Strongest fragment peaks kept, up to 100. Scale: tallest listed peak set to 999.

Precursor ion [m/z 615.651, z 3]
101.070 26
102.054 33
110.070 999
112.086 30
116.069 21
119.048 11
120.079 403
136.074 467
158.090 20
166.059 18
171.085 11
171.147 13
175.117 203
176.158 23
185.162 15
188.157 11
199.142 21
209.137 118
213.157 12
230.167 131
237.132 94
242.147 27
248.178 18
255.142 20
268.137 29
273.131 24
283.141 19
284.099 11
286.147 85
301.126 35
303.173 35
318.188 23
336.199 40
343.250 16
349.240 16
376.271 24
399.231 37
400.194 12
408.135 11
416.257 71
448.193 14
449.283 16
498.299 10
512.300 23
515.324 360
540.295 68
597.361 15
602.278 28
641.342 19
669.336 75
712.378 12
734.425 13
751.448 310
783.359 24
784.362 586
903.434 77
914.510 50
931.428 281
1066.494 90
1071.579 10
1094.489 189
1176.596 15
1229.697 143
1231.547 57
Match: [TMT6plex]-FYEDFYHVVIQR [secure]
Elemental formula: C86[13C]4H126N19[15N]O22
Calculated monoisotopic mass: 1843.9460 Da
Share of listed intensity explained: 92%
Backbone bonds with an ion: 10 of 11
Protein's organism: Nematostella vectensis
Precursor neutral mass: 1843.931 Da
Fragment assignments:
m/z 175.117: y1 +R
m/z 303.173: y2 +Q
m/z 416.257: y3 +I
m/z 515.324: y4 +V
m/z 751.448: y6 +HV
m/z 914.510: y7 +Y
m/z 1176.596: y9 +DF
m/z 540.295: b2 +[TMT6plex]-FY
m/z 669.336: b3 +E
m/z 784.362: b4 +D
m/z 931.428: b5 +F
m/z 1094.489: b6 +Y
m/z 1231.547: b7 +H
m/z 158.090: y1-NH3
m/z 286.147: y2-NH3
m/z 399.231: y3-NH3
m/z 498.299: y4-NH3
m/z 597.361: y5-NH3
m/z 734.425: y6-NH3
m/z 349.240: a1
m/z 512.300: a2
m/z 641.342: a3
m/z 903.434: a5
m/z 1066.494: a6
m/z 171.147: internal VV-CO
m/z 185.162: internal VI-CO
m/z 199.142: internal VV
m/z 209.137: internal HV-CO
m/z 213.157: internal VI
m/z 237.132: internal HV
m/z 242.147: internal IQ
m/z 273.131: internal YH-CO
m/z 301.126: internal YH
m/z 336.199: internal HVV
m/z 400.194: internal YHV
m/z 408.135: internal YED
m/z 448.193: internal FYH
m/z 449.283: internal HVVI
m/z 101.070: immonium Q
m/z 102.054: immonium E
m/z 110.070: immonium H
m/z 112.086: immonium R-NH3
m/z 120.079: immonium F
m/z 136.074: immonium Y
m/z 230.167: intact tag

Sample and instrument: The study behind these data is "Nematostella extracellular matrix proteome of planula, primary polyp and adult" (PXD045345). The biological material was derived from Nematostella vectensis. Proteolysis was carried out with trypsin. The peptides were measured on Q Exactive.